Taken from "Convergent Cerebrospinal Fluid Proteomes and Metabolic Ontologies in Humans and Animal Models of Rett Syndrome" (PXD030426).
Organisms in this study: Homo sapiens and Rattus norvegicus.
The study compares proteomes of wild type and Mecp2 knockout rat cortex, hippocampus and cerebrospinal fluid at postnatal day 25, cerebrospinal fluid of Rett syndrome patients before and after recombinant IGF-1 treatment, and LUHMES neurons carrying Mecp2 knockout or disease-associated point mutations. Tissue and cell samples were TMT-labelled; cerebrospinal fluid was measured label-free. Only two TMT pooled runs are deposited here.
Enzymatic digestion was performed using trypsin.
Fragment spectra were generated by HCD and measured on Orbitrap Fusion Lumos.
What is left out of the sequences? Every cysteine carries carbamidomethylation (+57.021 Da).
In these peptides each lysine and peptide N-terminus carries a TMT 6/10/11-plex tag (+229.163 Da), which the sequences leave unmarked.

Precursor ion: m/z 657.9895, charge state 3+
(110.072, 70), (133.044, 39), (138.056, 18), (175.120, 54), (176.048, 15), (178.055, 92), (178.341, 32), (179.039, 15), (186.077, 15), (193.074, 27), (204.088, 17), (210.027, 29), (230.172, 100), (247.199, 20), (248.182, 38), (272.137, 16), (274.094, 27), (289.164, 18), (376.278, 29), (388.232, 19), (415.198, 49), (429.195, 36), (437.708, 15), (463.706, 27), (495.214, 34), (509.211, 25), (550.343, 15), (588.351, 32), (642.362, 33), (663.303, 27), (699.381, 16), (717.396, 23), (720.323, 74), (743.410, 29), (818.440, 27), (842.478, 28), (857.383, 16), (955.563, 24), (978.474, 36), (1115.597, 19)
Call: GCSEGHCLVTPEIQR (almost certain)
Modifications: only the fixed ones
Matched intensity: 45%
Backbone bonds with an ion: 8 of 14
Protein match: Protocadherin Fat 2 (FAT2, Q9NYQ8)
Taxon: Homo sapiens
Stretches of unproven order: G1-E4, P11-Q14
Marked peaks: y1 at 175.120; y5 at 642.362; y6 at 743.410; y7 at 842.478; y8 at 955.563; y9 at 1115.597; b4 at 663.303; b5 at 720.323; b6 at 857.383; b6^2 at 429.195; b7^2 at 509.211; imm H at 110.072; imm C(cam) at 133.044; cleaved tag at 230.172